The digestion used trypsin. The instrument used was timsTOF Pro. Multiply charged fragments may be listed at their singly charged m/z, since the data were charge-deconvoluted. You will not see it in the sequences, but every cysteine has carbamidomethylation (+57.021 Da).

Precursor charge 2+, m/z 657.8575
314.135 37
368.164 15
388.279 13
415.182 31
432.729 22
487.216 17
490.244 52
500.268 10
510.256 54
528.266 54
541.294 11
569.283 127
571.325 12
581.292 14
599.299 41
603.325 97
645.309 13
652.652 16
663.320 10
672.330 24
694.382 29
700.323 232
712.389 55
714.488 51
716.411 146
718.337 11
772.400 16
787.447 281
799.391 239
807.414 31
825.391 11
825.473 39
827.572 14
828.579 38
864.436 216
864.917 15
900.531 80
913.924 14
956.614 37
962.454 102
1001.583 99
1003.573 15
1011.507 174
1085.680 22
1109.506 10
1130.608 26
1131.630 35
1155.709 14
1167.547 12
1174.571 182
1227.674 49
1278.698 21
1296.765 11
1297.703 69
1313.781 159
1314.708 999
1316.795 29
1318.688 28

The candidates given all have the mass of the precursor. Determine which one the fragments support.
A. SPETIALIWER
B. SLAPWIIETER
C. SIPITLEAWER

A, i.e. SPETIALIWER.

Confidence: very high, 99%
Fragment annotation:
mz,ion
314.135,b3
415.182,b4
490.244,y3
500.268,a5
510.256,b5-H2O
528.266,b5
581.292,b6-H2O
599.299,b6
603.325,y4
694.382,b7-H2O
712.389,b7
716.411,y5
787.447,y6
825.473,b8
900.531,y7
1001.583,y8
1227.674,y10
1314.708,p